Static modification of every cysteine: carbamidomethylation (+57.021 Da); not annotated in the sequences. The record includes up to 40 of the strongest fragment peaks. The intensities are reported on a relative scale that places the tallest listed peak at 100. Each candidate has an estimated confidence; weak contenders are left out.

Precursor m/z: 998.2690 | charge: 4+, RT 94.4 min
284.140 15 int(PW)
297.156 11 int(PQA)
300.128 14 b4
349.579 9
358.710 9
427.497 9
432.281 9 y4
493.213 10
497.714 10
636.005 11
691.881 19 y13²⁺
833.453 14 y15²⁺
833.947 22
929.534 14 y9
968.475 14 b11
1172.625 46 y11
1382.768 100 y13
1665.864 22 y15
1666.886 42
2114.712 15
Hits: {"GAGNPQASTLALQSNITQCLLGQPWPLNEAQVQASVVK isolated at M+1": "25%", "GAGNPQASTLALQSN[Deamidated]ITQCLLGQPWPLNEAQVQASVVK": "15%", "GAGNPQASTLALQSNITQ[Deamidated]CLLGQPWPLNEAQVQASVVK": "5%", "GAGNPQASTLALQ[Deamidated]SNITQCLLGQPWPLNEAQVQASVVK": "5%"}
Precursor neutral mass: 3989.047 Da (M+1 peak)

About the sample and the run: Material from Homo sapiens was analysed. Sample conditions: strain: U2OS; treatment: hydroxyurea; time: 2 h; extract: His10-SUMO-2 conjugate purification (denaturing). Protein digestion was performed with trypsin. Fragmented using HCD.